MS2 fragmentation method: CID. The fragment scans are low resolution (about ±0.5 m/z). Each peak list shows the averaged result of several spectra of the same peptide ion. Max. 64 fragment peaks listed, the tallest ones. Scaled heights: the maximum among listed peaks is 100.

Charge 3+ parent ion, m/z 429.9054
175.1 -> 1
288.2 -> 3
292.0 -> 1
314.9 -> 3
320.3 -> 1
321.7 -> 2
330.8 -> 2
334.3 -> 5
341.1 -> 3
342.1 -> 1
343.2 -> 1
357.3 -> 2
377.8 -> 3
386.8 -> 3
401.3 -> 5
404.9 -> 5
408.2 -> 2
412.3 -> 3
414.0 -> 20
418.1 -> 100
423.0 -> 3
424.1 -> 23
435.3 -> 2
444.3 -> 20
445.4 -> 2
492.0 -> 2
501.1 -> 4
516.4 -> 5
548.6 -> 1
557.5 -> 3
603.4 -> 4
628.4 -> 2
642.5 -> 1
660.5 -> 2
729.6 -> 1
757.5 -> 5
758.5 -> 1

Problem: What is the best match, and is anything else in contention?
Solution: RTVSPSGSDLLR (confidence 99%)

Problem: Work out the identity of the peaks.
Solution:
| m/z | ion |
|---|---|
| 288.2 | y2 |
| 401.3 | y3 |
| 516.4 | y4 |
| 603.4 | y5 |
| 423.0 | y8 2+ |
| 357.3 | b3 |
| 628.4 | b6 |
| 314.9 | b6 2+ |
| 386.8 | b8 2+ |
| 321.7 | y6-H2O 2+ |
| 414.0 | y8-H2O 2+ |
| 334.3 | b7-H2O 2+ |
| 377.8 | b8-H2O 2+ |
| 435.3 | b9-H2O 2+ |
| 444.3 | b4 or b9 2+ |
| 424.1 | p-H2O 3+ |

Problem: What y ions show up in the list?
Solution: y2, y3, y4, y5 and y8.

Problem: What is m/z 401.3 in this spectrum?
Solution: Identity of m/z 401.3: y3 - the last 3 residues (LLR), charge 1+.

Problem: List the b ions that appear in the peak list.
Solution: b3, b6 and b8.